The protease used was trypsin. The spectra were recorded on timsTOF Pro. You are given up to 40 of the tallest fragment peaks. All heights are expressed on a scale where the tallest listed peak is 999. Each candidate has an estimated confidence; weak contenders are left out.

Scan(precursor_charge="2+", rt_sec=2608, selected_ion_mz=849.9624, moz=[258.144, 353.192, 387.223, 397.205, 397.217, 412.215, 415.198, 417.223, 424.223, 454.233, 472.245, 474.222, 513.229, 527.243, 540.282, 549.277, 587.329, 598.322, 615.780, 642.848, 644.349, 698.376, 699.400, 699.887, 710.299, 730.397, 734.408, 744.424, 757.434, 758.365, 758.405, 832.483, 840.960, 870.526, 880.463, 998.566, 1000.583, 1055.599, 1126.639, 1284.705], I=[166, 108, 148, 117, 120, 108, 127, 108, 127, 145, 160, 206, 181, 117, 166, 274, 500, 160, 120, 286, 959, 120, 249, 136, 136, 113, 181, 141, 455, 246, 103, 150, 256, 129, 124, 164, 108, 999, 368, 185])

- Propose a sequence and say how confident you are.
  DVSIGTAGGAIIGGIAGGGR
Chance of being right: 0.99
Lower-ranked matches: none

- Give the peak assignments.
  internal SIG = 258.144; b4-H2O = 397.205; y5 = 417.223; b5-H2O = 454.233; b5 = 472.245; y7 = 587.329; y16++ = 642.848; y8 = 644.349; y17++ = 699.400; y18-NH3++ = 734.408; y9 = 757.434; b9 = 758.365; precursor-H2O++ = 840.960; y10 = 870.526; y12 = 998.566; y13 = 1055.599; y14 = 1126.639; y16 = 1284.705

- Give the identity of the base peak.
  m/z 1055.599 corresponds to y13, i.e. the last 13 residues (GGAIIGGIAGGGR), charge 1+.

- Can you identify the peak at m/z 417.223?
  Peak m/z 417.223 -> y5: the last 5 residues (AGGGR), charge 1+.

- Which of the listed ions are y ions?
  y5, y7, y8, y9, y10, y12, y13, y14, y16 and y17.